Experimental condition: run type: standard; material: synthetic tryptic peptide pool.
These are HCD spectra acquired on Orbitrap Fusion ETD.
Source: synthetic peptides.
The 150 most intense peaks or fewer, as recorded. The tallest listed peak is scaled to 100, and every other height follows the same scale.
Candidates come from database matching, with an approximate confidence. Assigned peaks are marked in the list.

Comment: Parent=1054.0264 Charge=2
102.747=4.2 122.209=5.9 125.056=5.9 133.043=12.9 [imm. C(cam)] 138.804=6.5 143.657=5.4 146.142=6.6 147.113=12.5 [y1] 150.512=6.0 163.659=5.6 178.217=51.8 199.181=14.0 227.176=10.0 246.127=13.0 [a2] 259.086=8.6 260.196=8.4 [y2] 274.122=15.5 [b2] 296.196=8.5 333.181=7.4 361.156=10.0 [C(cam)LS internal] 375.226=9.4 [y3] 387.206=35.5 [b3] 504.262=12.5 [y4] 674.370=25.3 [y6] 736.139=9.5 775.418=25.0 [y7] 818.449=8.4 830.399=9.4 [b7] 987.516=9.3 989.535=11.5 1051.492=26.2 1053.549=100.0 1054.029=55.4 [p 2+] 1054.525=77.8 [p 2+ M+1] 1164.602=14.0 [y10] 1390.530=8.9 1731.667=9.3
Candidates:
#1 LC(cam)LSNNQIEM(ox)ITGLEDLK - secure, 99%
Chemical formula: C88H151N23O32S2 | Explained intensity: 51% | Bond coverage: 10 of 17 | Precursor neutral mass: 2106.038 Da | Peptide ends: one end was not made by the enzyme | Stretches of unproven order: L1-C2, S4-Q7, E9-I11, G13-L14